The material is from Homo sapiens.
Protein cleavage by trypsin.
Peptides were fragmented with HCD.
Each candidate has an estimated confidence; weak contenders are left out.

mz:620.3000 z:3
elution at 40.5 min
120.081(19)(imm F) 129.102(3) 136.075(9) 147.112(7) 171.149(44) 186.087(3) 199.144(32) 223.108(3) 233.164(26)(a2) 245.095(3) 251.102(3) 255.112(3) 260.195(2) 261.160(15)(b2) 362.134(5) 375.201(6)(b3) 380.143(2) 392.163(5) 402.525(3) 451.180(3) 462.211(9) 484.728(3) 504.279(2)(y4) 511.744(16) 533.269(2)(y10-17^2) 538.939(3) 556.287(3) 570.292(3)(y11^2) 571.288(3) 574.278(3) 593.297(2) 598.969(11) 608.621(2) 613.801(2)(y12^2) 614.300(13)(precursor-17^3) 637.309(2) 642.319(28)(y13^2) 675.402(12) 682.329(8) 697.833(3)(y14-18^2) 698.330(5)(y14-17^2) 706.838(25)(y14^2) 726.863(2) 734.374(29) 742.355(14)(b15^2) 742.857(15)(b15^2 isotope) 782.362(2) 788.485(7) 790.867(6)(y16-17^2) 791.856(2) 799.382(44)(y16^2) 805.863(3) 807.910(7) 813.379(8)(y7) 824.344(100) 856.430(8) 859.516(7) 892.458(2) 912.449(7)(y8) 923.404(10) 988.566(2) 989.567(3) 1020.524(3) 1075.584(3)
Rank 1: FLNAEGSGGIVGHDEISR with an M+1 precursor - 80%; FLN[+0.9840]AEGSGGIVGHDEISR - 10%
Protein match: Centromere protein C (CENPC, Q03188); Organism: Homo sapiens; Neutral mass: 1857.878 Da (M+1 peak)
Looks chimeric with: YSEAITQSVLK, charge 2, m/z 619.83; its peaks: 147.112 is y1 | 251.102 is b2 | 260.195 is y2 | 380.143 is b3 | 451.180 is b4 | 675.402 is y6 | 788.485 is y7 | 859.516 is y8 | 988.566 is y9